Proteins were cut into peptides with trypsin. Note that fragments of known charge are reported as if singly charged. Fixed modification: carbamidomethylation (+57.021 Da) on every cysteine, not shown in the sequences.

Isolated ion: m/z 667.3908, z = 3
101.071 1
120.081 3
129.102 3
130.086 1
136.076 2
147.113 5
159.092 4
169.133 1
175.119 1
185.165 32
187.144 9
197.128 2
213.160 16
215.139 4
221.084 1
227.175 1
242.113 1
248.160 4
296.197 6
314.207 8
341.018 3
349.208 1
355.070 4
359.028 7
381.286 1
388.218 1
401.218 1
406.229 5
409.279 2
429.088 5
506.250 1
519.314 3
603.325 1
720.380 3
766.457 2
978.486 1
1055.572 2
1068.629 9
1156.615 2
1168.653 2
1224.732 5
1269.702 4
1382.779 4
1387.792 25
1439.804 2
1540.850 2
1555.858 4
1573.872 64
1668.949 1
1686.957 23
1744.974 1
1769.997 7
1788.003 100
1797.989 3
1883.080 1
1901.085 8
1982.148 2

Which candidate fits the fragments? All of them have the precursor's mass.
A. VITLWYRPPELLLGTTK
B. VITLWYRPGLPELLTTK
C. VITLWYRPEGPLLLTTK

Option: A; peptide: VITLWYRPPELLLGTTK. Tally of matched b and y ions: 14 for A, 12 for B and 12 for C.

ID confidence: 99%
Fragment matches: {"129.102": "y(1)-H2O", "130.086": "y(1)-NH3", "136.076": "imm. Y", "147.113": "y(1)", "159.092": "imm. W", "185.165": "a(2)", "187.144": "int(IT-CO)", "197.128": "int(IT-H2O)", "213.160": "b(2)", "215.139": "int(IT)", "227.175": "int(LL)", "248.160": "y(2)", "296.197": "b(3)-H2O", "314.207": "b(3)", "349.208": "y(3)", "388.218": "y(4)-H2O", "401.218": "int(TLW)", "406.229": "y(4)", "409.279": "b(4)-H2O", "506.250": "int(WYR)", "519.314": "y(5)", "1068.629": "y(10)", "1224.732": "y(11)", "1387.792": "y(12)", "1555.858": "y(13)-H2O", "1573.872": "y(13)", "1668.949": "y(14)-H2O", "1686.957": "y(14)", "1769.997": "y(15)-H2O", "1788.003": "y(15)", "1883.080": "y(16)-H2O", "1901.085": "y(16)"}